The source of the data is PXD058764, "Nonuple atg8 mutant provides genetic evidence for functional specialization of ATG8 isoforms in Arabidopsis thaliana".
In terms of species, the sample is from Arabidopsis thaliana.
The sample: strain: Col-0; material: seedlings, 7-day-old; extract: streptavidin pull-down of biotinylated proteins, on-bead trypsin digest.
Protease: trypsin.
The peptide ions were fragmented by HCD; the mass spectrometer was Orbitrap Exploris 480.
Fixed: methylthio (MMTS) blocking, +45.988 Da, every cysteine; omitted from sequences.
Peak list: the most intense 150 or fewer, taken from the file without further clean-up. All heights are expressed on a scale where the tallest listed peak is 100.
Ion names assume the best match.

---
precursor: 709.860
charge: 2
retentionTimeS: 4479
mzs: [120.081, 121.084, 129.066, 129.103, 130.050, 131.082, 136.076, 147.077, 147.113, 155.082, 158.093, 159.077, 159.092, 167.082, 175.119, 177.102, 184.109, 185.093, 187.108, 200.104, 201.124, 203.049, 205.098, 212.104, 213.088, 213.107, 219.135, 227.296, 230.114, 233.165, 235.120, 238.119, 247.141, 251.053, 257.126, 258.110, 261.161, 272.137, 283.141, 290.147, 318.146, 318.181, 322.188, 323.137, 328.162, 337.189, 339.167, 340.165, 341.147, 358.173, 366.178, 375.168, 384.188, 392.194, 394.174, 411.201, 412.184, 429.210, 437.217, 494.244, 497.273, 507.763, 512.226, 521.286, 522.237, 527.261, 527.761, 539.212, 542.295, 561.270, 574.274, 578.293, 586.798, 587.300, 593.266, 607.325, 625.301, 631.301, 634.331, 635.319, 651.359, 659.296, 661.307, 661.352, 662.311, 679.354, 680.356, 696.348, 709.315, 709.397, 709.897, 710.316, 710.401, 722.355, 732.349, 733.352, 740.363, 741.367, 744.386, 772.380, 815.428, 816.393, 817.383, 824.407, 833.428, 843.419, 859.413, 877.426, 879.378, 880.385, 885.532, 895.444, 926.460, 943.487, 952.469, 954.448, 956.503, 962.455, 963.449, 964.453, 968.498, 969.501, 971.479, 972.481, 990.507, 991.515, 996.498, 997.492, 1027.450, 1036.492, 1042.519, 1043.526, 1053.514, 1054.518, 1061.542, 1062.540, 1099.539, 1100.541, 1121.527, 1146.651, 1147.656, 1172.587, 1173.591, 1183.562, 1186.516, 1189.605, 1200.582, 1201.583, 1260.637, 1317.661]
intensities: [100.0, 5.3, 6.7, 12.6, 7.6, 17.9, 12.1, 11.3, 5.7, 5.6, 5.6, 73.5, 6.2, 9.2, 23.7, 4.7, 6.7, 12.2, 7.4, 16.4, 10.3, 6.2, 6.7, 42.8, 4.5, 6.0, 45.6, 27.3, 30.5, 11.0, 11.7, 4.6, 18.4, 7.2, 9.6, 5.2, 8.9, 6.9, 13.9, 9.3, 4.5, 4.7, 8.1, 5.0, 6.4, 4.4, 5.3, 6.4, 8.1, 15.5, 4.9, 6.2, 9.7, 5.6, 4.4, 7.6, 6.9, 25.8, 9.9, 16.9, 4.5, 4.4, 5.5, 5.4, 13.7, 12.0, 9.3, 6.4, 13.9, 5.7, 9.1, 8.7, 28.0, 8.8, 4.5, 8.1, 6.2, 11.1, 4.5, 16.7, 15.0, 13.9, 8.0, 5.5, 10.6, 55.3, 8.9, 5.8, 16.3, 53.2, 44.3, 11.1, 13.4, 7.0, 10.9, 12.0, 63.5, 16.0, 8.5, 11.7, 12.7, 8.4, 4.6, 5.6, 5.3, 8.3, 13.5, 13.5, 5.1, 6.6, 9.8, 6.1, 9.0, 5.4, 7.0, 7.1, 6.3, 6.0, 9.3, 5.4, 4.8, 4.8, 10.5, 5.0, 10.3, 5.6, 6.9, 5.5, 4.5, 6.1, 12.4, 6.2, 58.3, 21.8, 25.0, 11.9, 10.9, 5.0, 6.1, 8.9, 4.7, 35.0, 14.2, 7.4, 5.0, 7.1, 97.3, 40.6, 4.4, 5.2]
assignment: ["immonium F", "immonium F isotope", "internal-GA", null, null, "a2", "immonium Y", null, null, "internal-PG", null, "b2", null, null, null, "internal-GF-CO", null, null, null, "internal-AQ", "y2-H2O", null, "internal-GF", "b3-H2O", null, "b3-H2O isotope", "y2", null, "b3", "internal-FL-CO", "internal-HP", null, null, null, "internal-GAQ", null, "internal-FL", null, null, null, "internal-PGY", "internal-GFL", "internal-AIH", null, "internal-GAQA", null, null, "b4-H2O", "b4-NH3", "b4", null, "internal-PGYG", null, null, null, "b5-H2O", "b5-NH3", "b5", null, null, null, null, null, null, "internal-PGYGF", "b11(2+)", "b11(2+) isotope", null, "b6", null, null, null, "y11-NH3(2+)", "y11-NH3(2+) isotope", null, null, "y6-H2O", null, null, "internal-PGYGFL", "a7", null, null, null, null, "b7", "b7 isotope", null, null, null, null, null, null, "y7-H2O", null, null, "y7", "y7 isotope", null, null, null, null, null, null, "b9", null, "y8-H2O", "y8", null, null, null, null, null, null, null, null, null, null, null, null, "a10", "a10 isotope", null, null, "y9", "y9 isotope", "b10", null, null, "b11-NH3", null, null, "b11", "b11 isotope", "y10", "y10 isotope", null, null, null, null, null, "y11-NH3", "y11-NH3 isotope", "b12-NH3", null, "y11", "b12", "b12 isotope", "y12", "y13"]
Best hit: TGAQAIHPGYGFLS
Conf.: 0.99
Could also be: none
Theoretical neutral mass: 1417.6990 Da; Bonds covered: 11 of 13; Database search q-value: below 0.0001; Neutral mass: 1417.705 Da; Residues whose order the peaks leave open: P8-G9, L13-S14